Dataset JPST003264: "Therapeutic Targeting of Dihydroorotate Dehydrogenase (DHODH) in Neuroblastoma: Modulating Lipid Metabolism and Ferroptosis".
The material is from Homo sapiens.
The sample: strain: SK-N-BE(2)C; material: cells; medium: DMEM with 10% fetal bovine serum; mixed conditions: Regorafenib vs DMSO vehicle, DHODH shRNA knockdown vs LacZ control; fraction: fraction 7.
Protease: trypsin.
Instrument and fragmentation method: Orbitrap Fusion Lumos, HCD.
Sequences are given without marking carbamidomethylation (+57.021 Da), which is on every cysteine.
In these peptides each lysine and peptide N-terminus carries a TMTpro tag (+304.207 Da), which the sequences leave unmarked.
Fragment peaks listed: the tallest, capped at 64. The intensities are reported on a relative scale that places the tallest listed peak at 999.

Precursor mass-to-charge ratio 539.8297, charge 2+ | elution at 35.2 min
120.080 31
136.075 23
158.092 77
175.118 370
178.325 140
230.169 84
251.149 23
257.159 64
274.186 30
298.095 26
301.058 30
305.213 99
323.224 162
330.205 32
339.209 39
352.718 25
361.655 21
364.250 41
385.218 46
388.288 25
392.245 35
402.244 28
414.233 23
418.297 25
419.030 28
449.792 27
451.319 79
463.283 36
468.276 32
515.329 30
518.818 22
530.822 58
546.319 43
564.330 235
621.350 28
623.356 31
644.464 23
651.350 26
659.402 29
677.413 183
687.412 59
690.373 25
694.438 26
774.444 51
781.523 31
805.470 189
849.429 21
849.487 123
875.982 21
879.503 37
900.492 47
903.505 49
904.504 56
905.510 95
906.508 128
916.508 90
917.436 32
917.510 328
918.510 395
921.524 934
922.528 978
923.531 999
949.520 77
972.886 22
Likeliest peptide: SATLQVR 99%
Chemical formula: C40[13C]7H84N12[15N]2O14; Error: -1.7 ppm; Cleavages seen: 6 of 6; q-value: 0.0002; Protein's organism: Homo sapiens; Precursor neutral mass: 1077.645 Da
Peaks accounted for: 158.092 y1-17; 175.118 y1; 257.159 y2-17; 274.186 y2; 305.213 whole tag; 364.250 a1; 385.218 y3-17; 392.245 b1; 402.244 y3; 414.233 int. ATLQ; 463.283 b2; 515.329 y4; 530.822 parent-18^2+; 546.319 b3-18; 564.330 b3; 659.402 b4-18; 677.413 b4; 687.412 y6; 805.470 b5